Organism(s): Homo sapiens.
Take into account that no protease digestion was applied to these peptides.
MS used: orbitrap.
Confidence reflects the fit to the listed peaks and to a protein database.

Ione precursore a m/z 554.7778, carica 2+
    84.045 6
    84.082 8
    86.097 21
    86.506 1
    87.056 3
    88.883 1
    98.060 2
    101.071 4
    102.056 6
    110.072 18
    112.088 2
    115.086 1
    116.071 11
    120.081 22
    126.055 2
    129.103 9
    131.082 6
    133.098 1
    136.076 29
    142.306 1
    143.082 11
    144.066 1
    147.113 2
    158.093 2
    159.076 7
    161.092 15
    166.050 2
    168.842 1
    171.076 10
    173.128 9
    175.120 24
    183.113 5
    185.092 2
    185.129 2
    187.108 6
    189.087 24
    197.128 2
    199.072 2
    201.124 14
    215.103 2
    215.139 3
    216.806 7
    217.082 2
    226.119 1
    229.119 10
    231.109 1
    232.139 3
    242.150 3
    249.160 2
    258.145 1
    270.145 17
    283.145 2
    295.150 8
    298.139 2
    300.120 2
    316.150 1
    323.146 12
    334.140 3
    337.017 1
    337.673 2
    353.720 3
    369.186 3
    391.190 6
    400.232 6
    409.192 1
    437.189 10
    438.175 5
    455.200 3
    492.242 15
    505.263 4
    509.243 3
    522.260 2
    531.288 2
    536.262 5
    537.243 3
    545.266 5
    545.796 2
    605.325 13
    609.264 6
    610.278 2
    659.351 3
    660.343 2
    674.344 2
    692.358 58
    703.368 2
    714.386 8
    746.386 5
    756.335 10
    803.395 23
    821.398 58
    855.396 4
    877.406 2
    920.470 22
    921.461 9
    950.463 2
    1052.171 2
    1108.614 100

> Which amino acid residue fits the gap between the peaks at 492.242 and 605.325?
The residue mass of leucine or isoleucine (L/I) is 113.084, which matches the gap of 113.083.

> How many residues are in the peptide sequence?
It contains 10 residues.

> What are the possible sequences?
STVESLTSER
Reliability: 0.99

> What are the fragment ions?
- 175.120: y(1)
- 391.190: y(3)
- 492.242: y(4)
- 605.325: y(5)
- 692.358: y(6)
- 821.398: y(7)
- 920.470: y(8)
- 189.087: b(2)
- 158.093: y(1)-NH3
- 674.344: y(6)-H2O
- 803.395: y(7)-H2O
- 171.076: b(2)-H2O
- 270.145: b(3)-H2O
- 161.092: a(2)
- 298.139: internal-VES-H2O
- 316.150: internal-VES
- 84.045: imm. E-H2O
- 86.097: imm. L/I
- 102.056: imm. E
- 112.088: imm. R-NH3

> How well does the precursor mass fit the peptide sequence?
Against the calculated m/z of 554.7777, the error is +0.2 ppm.

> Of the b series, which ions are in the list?
b2.